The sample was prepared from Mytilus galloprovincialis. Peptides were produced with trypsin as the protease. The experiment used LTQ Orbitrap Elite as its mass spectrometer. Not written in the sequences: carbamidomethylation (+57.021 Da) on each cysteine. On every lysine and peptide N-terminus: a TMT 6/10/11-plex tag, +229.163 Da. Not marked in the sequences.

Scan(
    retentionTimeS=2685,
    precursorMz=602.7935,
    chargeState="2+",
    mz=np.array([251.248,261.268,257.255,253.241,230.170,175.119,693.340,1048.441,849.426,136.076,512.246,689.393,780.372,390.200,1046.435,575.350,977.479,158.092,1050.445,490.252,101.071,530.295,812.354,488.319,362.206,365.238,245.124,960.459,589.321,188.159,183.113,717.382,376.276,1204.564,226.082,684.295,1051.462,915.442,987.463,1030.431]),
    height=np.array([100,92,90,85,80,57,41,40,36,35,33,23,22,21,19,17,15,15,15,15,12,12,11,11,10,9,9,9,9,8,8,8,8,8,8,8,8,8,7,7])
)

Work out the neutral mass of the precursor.
Neutral mass: 1203.572 Da; formula: (m/z − 1.00728) × 2.

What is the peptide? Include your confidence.
#1 YQGDSYSR: 99%

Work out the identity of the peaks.
| m/z | ion |
|---|---|
| 175.119 | y1+ |
| 512.246 | y4+ |
| 684.295 | y6+ |
| 812.354 | y7+ |
| 693.340 | b4+ |
| 780.372 | b5+ |
| 158.092 | y1-NH3+ |
| 245.124 | y2-NH3+ |
| 365.238 | a1+ |
| 101.071 | imm Q |
| 136.076 | imm Y |
| 230.170 | cleaved tag |

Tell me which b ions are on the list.
b4 and b5.

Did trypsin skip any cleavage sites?
None were missed.

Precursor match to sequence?
The theoretical m/z is 602.7934, which gives an error of +0.1 ppm.

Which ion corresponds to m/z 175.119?
Ion: y1+. m/z: 175.119. Corresponds to the last residue (R), charge 1+.